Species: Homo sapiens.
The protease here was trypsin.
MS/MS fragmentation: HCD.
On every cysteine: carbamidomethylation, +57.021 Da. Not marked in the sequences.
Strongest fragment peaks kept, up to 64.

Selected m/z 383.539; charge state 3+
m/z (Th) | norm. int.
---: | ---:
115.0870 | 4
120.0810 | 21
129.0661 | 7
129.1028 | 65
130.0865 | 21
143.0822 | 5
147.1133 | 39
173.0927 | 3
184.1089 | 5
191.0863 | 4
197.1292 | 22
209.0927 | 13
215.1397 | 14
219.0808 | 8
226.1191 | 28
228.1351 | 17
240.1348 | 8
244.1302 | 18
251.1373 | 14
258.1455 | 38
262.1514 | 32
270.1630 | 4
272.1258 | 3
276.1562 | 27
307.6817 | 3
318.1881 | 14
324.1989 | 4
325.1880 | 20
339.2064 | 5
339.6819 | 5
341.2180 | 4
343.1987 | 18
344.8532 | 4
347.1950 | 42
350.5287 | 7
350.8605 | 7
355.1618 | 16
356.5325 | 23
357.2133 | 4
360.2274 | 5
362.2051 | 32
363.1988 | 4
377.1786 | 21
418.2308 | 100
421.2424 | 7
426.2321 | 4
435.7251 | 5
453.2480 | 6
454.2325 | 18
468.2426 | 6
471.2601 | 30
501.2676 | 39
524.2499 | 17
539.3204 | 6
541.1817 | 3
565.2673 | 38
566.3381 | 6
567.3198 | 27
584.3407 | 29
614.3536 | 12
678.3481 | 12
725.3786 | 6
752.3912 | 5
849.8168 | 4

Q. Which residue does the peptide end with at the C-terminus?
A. It is lysine (K).

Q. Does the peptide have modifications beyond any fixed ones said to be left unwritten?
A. Yes. Present: oxidation on M6.

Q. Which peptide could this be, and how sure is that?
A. DKVQLM[+15.9949]AAEK - confident

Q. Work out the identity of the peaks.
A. 418.23 is y4 | 129.10 is y1-H2O | 347.20 is y3 | 147.11 is y1 | 501.27 is y5-CH4SO | 258.15 is y2-H2O | 565.27 is y5 | 362.21 is p-CH4SO^3 | 471.26 is b4 | 584.34 is b5 | 226.12 is b2-H2O | 567.32 is b5-NH3 | 276.16 is y2 | 130.09 is y1-NH3 | 325.19 is b3-H2O | 454.23 is b4-NH3 | 343.20 is b3 | 244.13 is b2 | 228.14 is VQ internal | 678.35 is y6 | 614.35 is y6-CH4SO | 219.08 is M[+15.9949]A internal | 421.24 is y8-CH4SO^2 | 453.25 is y8^2 | 566.34 is b5-H2O | 339.68 is y6^2 | 143.08 is AA internal | 115.09 is AA-CO internal | 341.22 is VQL internal | 191.09 is M[+15.9949]A-CO internal | 272.13 is AAE internal | 307.68 is y6-CH4SO^2